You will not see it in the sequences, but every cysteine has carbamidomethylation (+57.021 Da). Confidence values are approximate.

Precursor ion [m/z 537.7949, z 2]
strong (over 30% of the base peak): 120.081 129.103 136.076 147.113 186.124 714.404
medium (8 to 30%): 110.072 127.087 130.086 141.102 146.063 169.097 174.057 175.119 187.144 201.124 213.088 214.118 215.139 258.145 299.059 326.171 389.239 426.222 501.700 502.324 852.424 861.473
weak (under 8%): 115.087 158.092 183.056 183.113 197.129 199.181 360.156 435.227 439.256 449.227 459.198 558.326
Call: NVFPDLLEK (firm, 99%)
Elemental formula: C50H79N11O15 | Mass error: -0.4 ppm | Intensity explained: 60% | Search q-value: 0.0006 | Precursor neutral mass: 1073.575 Da | Order taken from the database: N1-V2, P4-D5, L7-E8
Peak identities:
m/z 120.081: immonium F
m/z 129.103: y1-H2O
m/z 130.086: y1-NH3
m/z 147.113: y1
m/z 186.124: a2
m/z 213.088: internal-PD
m/z 214.118: b2
m/z 258.145: y2-H2O
m/z 326.171: internal-PDL
m/z 360.156: internal-FPD
m/z 389.239: y3
m/z 439.256: internal-PDLL
m/z 502.324: y4
m/z 714.404: y6
m/z 861.473: y7

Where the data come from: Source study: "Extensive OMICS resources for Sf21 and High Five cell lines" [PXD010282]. Species listed for the study: Spodoptera frugiperda and Trichoplusia ni. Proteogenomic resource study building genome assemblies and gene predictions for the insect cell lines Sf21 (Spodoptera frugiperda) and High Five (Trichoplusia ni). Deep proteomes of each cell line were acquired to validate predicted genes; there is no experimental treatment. Conditions of this sample: strain: Sf21; material: cells; extract: tryptic peptides, high pH reversed-phase prefractionated; method: MaxQuant Andromeda peak list, HCD FTMS. Proteolysis was carried out with trypsin. Processing: isotope clusters collapsed and converted to charge 1; other peaks left as measured.